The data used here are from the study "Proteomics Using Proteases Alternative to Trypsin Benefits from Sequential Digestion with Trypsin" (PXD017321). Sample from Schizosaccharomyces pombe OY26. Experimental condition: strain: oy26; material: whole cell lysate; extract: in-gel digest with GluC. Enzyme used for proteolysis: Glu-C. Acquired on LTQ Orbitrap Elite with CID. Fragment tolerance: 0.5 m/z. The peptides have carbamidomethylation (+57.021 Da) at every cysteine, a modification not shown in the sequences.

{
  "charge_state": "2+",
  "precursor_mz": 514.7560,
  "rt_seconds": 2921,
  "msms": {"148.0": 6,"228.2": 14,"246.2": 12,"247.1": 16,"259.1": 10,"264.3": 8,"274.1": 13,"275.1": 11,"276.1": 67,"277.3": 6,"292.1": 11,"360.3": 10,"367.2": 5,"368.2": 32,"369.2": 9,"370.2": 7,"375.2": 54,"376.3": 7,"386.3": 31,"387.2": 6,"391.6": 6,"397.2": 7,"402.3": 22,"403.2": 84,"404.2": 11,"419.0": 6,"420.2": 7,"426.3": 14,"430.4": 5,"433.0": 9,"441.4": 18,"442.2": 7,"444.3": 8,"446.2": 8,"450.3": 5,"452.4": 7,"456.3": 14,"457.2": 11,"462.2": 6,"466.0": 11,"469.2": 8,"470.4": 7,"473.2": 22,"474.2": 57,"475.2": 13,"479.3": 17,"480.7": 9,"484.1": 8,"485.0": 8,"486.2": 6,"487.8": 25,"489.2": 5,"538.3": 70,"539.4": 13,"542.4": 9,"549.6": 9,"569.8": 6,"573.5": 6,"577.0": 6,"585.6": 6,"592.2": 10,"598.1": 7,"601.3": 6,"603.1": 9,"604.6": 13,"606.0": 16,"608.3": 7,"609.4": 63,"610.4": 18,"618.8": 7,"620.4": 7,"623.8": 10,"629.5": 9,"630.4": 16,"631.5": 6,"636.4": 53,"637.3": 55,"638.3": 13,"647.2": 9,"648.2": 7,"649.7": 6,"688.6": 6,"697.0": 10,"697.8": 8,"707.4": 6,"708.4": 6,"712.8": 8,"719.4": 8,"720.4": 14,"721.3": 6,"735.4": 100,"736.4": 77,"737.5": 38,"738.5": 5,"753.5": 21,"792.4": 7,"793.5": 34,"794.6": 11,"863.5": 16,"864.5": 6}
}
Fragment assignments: 274.1 = b2-18, 276.1 = y2, 292.1 = b2, 375.2 = y3, 376.3 = y3 isotope, 402.3 = b3-18, 403.2 = b3-17, 404.2 = b3-17 isotope, 420.2 = b3, 473.2 = b4-18, 474.2 = b4-17, 475.2 = b4-17 isotope, 538.3 = y4, 539.4 = y4 isotope, 609.4 = y5, 610.4 = y5 isotope, 637.3 = b5-17, 638.3 = b5-17 isotope, 719.4 = y6-18, 720.4 = y6-17, 721.3 = y6-17 isotope, 735.4 = b6-18, 737.5 = y6, 738.5 = y6 isotope, 753.5 = b6, 863.5 = b7-18
Leading candidate: QYQAYVKE (prob. 99%)
Chemical formula: C47H69N11O15
Calculated mass: 1027.4975 Da
Precursor mass error: -0.0 ppm
Intensity explained: 49%
From protein: Cytochrome c oxidase subunit 6, mitochondrial (cox6, Q9UTF6)
Order taken from the database: Q1-Y2, K7-E8